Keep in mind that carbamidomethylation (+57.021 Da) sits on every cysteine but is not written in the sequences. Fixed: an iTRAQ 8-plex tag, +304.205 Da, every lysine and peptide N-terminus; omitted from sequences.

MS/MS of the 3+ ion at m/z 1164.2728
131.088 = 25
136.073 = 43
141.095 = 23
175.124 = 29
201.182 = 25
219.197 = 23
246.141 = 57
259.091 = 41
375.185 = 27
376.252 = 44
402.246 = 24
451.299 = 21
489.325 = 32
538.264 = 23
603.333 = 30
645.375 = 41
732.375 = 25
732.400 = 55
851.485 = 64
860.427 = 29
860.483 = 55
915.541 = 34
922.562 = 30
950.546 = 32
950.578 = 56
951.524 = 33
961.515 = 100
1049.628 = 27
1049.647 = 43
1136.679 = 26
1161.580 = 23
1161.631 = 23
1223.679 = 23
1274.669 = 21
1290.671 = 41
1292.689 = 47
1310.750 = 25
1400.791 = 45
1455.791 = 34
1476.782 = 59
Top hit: ALFTGGVVSSSYAEEVLWETVTGASGSVVQR (0.90)
Monoisotopic mass: 3489.7934 Da
Precursor mass error: +0.9 ppm
Share of listed intensity explained: 49%
Backbone bonds with an ion: 14 of 30
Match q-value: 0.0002
Neutral mass: 3489.797 Da
Residues whose order the peaks leave open: F3-G6, Y12-W18, T20-V21, T22-A24, G26-V28, V29-R31
Peak identities: 136.073 (immonium Y) | 259.091 (internal EE) | 376.252 (b1) | 402.246 (y3) | 489.325 (b2) | 645.375 (y6) | 732.400 (y7) | 851.485 (b6) | 950.546 (b7) | 961.515 (y10) | 1049.628 (b8) | 1136.679 (b9) | 1161.631 (y12) | 1223.679 (b10) | 1290.671 (y13) | 1292.689 (b11-H2O) | 1310.750 (b11) | 1455.791 (b12-H2O)

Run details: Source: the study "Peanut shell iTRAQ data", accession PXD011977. Source organism: Arachis hypogaea. Conditions of this sample: run type: fraction series; material: shell; extract: high-pH reversed-phase peptide fraction; itraq channels: mixed treatment conditions. Cleaved with trypsin. MS/MS acquired on TripleTOF 5600.